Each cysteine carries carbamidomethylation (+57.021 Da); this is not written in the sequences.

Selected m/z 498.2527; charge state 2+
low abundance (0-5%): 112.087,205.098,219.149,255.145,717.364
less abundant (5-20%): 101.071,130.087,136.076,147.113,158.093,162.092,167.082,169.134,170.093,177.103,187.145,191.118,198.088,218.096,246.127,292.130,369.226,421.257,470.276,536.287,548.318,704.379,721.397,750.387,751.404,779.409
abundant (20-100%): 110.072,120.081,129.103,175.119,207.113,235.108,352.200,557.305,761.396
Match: SFGFSTPPR [secure, 99%]
Modified residues: none; Calculated mass: 994.4872 Da; Share of listed intensity explained: 65%; Source protein: ATP-dependent RNA helicase has-1 (has-1, Q7S2N9); Residues: 540-548; Organism: Neurospora crassa
Peak assignments: a2 207.113, immonium F 120.081, y7 761.396, y1 175.119, y5 557.305, y3-NH3 352.200, b2 235.108, y3 369.226, b3 292.130, internal FG-CO 177.103, y1-NH3 158.093, y6 704.379, y4 470.276, internal FG 205.098, immonium R-NH3 112.087, y2-NH3 255.145

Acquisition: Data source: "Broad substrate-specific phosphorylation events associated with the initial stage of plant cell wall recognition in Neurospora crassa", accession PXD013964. Organism(s): Neurospora crassa. Experimental condition: strain: FGSC 2489; genotype: wild type; medium: Vogel's salts, pre-grown on 2% sucrose; treatment: cellobiose; dose: 0.5%; time: 2 minute. The proteins underwent trypsin digestion. Instrument for these spectra: Q Exactive.